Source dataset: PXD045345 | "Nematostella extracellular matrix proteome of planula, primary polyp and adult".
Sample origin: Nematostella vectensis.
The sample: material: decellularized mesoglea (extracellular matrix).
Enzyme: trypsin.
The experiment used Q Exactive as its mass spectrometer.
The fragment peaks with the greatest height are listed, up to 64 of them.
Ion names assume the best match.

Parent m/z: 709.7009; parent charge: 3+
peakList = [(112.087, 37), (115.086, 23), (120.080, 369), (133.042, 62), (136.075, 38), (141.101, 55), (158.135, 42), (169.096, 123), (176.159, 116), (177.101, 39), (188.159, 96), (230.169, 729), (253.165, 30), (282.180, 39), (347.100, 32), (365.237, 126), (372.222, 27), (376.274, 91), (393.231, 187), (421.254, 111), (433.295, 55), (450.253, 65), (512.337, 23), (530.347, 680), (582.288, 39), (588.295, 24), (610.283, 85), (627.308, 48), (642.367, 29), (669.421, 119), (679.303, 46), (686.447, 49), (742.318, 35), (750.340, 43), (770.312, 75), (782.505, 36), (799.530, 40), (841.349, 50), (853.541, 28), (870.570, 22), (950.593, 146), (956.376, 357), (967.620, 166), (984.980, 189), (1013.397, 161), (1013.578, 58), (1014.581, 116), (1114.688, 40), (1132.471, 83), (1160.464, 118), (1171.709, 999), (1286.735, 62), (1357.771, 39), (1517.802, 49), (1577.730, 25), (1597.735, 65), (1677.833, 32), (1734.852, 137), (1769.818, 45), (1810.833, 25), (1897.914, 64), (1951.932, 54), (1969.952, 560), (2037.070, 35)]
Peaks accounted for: 1171.709 y(9)+, 230.169 intact tag, 530.347 y(3)+, 120.080 imm(F), 956.376 b(6)+, 393.231 b(1)+, 967.620 y(7)+, 1013.397 b(7)+, 950.593 y(7)-NH3+, 1734.852 y(14)+, 365.237 a(1)+, 169.096 internal PA, 669.421 y(4)-NH3+, 1160.464 b(8)+, 376.274 y(1)+, 610.283 b(3)+, 1132.471 a(8)+, 770.312 b(4)+, 1597.735 b(12)+, 450.253 b(2)+, 133.042 imm(C(cam)), 1286.735 y(10)+, 141.101 internal PA-CO, 433.295 y(2)+, 841.349 b(5)+, 686.447 y(4)+, 1517.802 y(12)+, 799.530 y(5)+, 1114.688 y(8)+, 282.180 internal PAL, 1357.771 y(11)+, 582.288 a(3)+, 136.075 imm(Y), 112.087 imm(R-NH3), 782.505 y(5)-NH3+, 742.318 a(4)+, 347.100 internal C(cam)AD, 1677.833 y(13)+, 853.541 y(6)-NH3+, 512.337 y(3)-H2O+, 870.570 y(6)+
Assignment: (tmt)-YGC(cam)C(cam)ADGFPALRPGK(tmt)
Match confidence: 0.99
Modifications: a TMT 6/10/11-plex tag on the N-terminus, carbamidomethylation on C3, carbamidomethylation on C4 and a TMT 6/10/11-plex tag on K15
Molecular formula: C88[13C]8H149N23[15N]2O25S2
Calculated monoisotopic mass: 2126.0807 Da
Intensity explained: 76%
Bond coverage: 14 of 14
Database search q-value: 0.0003
Protein match: ShKT domain-containing protein (NEMVEDRAFT_v1g240969, A7RVH8)
Species: Nematostella vectensis
Precursor neutral mass: 2126.081 Da